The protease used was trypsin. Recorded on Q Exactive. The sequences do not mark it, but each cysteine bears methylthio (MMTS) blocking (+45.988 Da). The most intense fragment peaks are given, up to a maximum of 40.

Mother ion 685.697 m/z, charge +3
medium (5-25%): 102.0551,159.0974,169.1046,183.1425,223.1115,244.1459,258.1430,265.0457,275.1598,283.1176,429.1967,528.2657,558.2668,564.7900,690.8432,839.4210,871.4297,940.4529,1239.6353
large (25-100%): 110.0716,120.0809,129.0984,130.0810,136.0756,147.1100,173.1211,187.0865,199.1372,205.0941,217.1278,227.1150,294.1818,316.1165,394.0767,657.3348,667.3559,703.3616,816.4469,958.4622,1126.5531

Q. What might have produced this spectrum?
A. SYGIHVVDSPALIGEEIQK
Est. probability: 99%

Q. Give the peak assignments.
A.
| m/z | ion |
|---|---|
| 102.0551 | E immonium |
| 110.0716 | H immonium |
| 136.0756 | Y immonium |
| 258.1430 | y_2-NH3+ |
| 316.1165 | internal GEE |
| 429.1967 | internal IGEE |
| 528.2657 | b_10++ |
| 558.2668 | b_5+ |
| 657.3348 | b_6+ |
| 703.3616 | y_6+ |
| 816.4469 | y_7+ |
| 871.4297 | b_8+ |
| 940.4529 | b_9-H2O+ |
| 958.4622 | b_9+ |
| 1126.5531 | b_11+ |
| 1239.6353 | b_12+ |